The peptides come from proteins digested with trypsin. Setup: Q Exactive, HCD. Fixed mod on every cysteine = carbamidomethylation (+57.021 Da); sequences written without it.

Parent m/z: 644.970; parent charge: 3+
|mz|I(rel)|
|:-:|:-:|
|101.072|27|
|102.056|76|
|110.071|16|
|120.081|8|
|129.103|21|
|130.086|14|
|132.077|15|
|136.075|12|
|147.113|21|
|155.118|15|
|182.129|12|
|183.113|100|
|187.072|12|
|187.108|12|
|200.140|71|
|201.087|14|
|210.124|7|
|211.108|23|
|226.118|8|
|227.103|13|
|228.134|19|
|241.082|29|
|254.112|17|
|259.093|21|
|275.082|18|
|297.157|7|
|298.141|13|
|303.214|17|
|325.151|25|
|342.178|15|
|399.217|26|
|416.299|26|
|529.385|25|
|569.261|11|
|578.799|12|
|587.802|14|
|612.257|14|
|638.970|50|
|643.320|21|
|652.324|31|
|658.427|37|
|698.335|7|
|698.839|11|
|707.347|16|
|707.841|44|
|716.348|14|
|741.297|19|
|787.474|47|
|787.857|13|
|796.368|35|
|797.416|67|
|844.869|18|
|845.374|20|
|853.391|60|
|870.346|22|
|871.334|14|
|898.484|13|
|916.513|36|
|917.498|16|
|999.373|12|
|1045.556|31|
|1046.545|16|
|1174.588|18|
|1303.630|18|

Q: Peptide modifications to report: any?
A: No modification to report.

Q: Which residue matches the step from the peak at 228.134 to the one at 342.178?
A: The gap comes to 114.044. The residue that fits is asparagine (N), residue mass 114.043.

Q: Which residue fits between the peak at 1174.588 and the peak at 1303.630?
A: The separation is 129.042, consistent with glutamate (E) at residue mass 129.043.

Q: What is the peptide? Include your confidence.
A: QVNCQEEEEEELLRK
Match probability: 99%

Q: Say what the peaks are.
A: 102.056 -> imm(E), 200.140 -> a2, 853.391 -> y13++, 638.970 -> prec-H2O+++, 787.474 -> y6, 707.841 -> y11-NH3++, 658.427 -> y5, 916.513 -> y7, 796.368 -> y12++, 652.324 -> y10++, 1045.556 -> y8, 241.082 -> int(EE-H2O), 101.072 -> a1, 416.299 -> y3, 529.385 -> y4, 325.151 -> b3-NH3, 211.108 -> b2-NH3, 870.346 -> b7-H2O, 147.113 -> y1, 129.103 -> y1-H2O, 643.320 -> y10-H2O++, 259.093 -> int(EE), 845.374 -> y13-NH3++ iso1, 228.134 -> b2, 741.297 -> b6-H2O, 844.869 -> y13-NH3++, 1303.630 -> y10, 275.082 -> int(NC), 1174.588 -> y9, 303.214 -> y2, 707.347 -> y11-H2O++, 342.178 -> b3, 871.334 -> b7-NH3, 587.802 -> y9++, 716.348 -> y11++, 612.257 -> b5-H2O, 130.086 -> y1-NH3, 787.857 -> y12-NH3++, 999.373 -> b8-H2O, 578.799 -> y9-H2O++, 569.261 -> y13+++, 210.124 -> b2-H2O